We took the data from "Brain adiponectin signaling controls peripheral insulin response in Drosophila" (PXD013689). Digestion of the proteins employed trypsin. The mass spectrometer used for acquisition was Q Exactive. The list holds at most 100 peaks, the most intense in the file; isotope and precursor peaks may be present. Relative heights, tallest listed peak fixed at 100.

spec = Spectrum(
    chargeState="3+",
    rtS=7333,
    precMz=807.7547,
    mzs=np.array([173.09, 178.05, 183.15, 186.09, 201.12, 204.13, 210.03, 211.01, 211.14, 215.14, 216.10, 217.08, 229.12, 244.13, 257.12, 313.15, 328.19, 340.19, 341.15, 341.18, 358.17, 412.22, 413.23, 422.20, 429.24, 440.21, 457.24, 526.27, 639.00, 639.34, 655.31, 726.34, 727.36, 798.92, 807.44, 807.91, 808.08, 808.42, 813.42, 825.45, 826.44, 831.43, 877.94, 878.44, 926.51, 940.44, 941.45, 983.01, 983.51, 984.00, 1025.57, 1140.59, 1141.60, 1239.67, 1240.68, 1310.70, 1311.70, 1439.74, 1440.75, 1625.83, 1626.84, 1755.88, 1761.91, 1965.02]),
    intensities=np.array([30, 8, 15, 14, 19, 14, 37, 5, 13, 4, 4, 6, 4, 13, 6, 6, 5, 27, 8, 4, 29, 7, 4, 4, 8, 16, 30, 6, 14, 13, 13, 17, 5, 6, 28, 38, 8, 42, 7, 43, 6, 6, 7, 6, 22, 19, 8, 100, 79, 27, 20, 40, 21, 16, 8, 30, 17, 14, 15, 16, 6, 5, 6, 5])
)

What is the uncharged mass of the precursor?
2420.242 Da, the result of (m/z minus 1.00728) times 3.

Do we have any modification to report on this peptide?
Modifications to report: none.

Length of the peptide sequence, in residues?
It contains 23 residues.

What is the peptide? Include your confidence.
TAANVPIEWEAVDVTPVRGPDGK - firm

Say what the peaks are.
m/z 173.09: b2
m/z 183.15: int(PI-CO)
m/z 186.09: int(AN)
m/z 201.12: int(VT)
m/z 204.13: y2
m/z 211.14: int(PI)
m/z 244.13: b3
m/z 257.12: int(AAN)
m/z 340.19: int(PIE)
m/z 341.15: b4-NH3
m/z 358.17: b4
m/z 413.23: y8^2+
m/z 429.24: a5
m/z 440.21: b5-NH3
m/z 457.24: b5
m/z 526.27: int(PIEW)
m/z 655.31: int(PIEWE)
m/z 726.34: int(PIEWEA)
m/z 813.42: y15^2+
m/z 825.45: y8
m/z 877.94: y16^2+
m/z 878.44: y16^2+ isotope
m/z 926.51: y9
m/z 983.01: y18^2+
m/z 983.51: y18^2+ isotope
m/z 1025.57: y10
m/z 1140.59: y11
m/z 1141.60: y11 isotope
m/z 1239.67: y12
m/z 1240.68: y12 isotope
m/z 1310.70: y13
m/z 1311.70: y13 isotope
m/z 1439.74: y14
m/z 1440.75: y14 isotope
m/z 1625.83: y15
m/z 1626.84: y15 isotope
m/z 1965.02: y18

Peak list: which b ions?
b2, b3, b4 and b5.

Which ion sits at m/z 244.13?
That's b3 at m/z 244.13, in other words the first 3 residues (TAA), charge 1+.

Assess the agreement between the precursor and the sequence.
From the calculated m/z, 807.7518, an error of +3.6 ppm follows.

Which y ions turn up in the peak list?
y2, y8, y9, y10, y11, y12, y13, y14, y15, y16 and y18.